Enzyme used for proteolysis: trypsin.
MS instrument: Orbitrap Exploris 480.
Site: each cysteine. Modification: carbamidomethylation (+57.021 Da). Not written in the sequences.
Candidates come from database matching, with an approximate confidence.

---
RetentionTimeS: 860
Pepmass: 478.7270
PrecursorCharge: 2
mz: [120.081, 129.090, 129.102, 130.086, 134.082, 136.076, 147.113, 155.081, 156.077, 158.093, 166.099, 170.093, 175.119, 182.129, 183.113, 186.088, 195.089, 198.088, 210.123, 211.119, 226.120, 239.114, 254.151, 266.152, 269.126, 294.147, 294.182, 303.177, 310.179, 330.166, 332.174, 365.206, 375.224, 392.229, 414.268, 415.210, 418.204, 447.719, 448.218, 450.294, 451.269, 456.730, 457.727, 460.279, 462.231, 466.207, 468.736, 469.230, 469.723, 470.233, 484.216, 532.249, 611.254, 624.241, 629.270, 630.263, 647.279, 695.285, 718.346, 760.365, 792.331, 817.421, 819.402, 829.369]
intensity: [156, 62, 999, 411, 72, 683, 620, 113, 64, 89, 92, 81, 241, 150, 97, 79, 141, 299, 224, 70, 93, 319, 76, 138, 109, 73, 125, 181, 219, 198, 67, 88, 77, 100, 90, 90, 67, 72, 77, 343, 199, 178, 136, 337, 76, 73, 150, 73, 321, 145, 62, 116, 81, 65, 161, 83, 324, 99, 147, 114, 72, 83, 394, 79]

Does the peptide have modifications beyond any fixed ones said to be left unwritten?
Nope.

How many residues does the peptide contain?
Residue count: 8.

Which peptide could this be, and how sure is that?
HTSASYYK
Estimated confidence: confident, 99%

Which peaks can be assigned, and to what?
129.102 → y1-H2O
130.086 → y1-NH3
136.076 → immonium Y
147.113 → y1
211.119 → a2
239.114 → b2
310.179 → y2
466.207 → b5-H2O
469.723 → parent-H2O^2
484.216 → b5
629.270 → b6-H2O
647.279 → b6
718.346 → y6
792.331 → b7-H2O
819.402 → y7

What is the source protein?
Ig-like domain-containing protein (A0A8P4K7E2), residues 50 to 57.

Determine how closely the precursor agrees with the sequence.
The calculated value is m/z 478.7272, and the resulting error is -0.5 ppm.